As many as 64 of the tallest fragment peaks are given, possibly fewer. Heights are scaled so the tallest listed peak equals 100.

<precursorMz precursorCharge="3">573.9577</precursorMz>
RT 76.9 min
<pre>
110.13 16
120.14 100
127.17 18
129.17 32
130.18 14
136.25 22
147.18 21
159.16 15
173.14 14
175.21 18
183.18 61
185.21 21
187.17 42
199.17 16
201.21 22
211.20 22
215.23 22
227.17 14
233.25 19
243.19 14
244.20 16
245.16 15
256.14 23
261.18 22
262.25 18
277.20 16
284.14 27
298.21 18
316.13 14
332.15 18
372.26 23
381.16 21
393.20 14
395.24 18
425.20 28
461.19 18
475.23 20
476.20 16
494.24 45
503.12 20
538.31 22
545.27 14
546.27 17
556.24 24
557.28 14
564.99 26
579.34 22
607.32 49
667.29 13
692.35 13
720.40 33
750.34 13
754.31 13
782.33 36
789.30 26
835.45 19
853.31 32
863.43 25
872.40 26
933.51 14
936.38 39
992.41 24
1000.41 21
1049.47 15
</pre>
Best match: EHNLIIFADEIYDK [99%]
PTMs: none | Chemical formula: C79H118N18O25 | Calculated mass: 1718.8516 Da | Intensity explained: 33% | Cleavages seen: 10 of 13 | Order taken from the database: E1-N3, Y12-D13
Interpreted peaks:
120.14 immonium F
607.32 b5
494.24 b4
782.33 y6
720.40 b6
853.31 y7
129.17 y1-H2O
425.20 y3
579.34 a5
538.31 y4
147.18 y1
381.16 b3
1000.41 y8
110.13 immonium H
667.29 y5

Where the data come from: Organism(s): Salmonella phage SPN3US. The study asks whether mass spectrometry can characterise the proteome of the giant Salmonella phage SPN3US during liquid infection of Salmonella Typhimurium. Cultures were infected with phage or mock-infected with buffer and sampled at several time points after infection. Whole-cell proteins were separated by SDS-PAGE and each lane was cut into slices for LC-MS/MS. Recorded for this sample: material: cells; medium: M9CA medium with glucose. The protease used was trypsin. The data come from Orbitrap Fusion Lumos. Fragments were measured at unit resolution, so match them within 0.5 m/z.